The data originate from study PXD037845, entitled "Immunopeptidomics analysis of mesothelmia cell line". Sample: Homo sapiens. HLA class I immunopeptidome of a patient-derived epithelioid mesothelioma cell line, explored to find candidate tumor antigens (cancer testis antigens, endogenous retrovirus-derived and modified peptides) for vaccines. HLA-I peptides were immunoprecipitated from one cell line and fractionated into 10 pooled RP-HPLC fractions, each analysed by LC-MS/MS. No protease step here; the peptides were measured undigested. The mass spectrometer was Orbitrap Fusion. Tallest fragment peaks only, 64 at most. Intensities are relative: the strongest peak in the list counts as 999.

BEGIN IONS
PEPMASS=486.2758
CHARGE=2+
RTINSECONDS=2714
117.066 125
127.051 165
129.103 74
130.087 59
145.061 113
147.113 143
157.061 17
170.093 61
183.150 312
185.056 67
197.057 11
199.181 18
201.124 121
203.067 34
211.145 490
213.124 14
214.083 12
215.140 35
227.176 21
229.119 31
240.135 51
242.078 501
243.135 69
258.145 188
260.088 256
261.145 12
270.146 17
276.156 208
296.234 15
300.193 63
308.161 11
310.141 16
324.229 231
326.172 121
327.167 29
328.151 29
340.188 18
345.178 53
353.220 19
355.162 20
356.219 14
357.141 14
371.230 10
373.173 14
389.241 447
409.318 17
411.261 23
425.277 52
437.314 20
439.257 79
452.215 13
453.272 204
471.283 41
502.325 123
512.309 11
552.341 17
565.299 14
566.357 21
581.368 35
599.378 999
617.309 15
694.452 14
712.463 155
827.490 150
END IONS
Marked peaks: 599.378 = y5; 242.078 = b3-H2O; 211.145 = int LP; 389.241 = y3; 183.150 = int LP-CO; 260.088 = b3; 324.229 = int LPI; 276.156 = y2; 453.272 = int PIIE; 258.145 = y2-H2O; 127.051 = b2-H2O; 712.463 = y6; 827.490 = y7; 147.113 = y1; 117.066 = a2; 502.325 = y4; 326.172 = int DLP; 201.124 = int DL-CO; 145.061 = b2; 439.257 = int DLPI; 129.103 = y1-H2O; 243.135 = int IE; 185.056 = int SD-H2O; 300.193 = y5 2+; 130.087 = y1-NH3; 345.178 = a4; 215.140 = int IE-CO; 581.368 = y5-H2O; 203.067 = int SD; 229.119 = int DL; 227.176 = int II; 355.162 = b4-H2O; 437.314 = int LPII; 199.181 = int II-CO; 356.219 = int IIE; 373.173 = b4; 694.452 = y6-H2O; 565.299 = b6-H2O; 452.215 = b5-H2O; 371.230 = y3-H2O
Potential peptides:
1) GSDLPIIEK - 99%
Mods: none | Chemical formula: C43H74N10O15 | Calculated mass: 970.5335 Da | Precursor error: +3.6 ppm | Cleavages seen: 7 of 8 | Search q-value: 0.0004 | Protein match: Phosphatidylinositide phosphatase SAC2 (INPP5F, Q9Y2H2) | Organism: Homo sapiens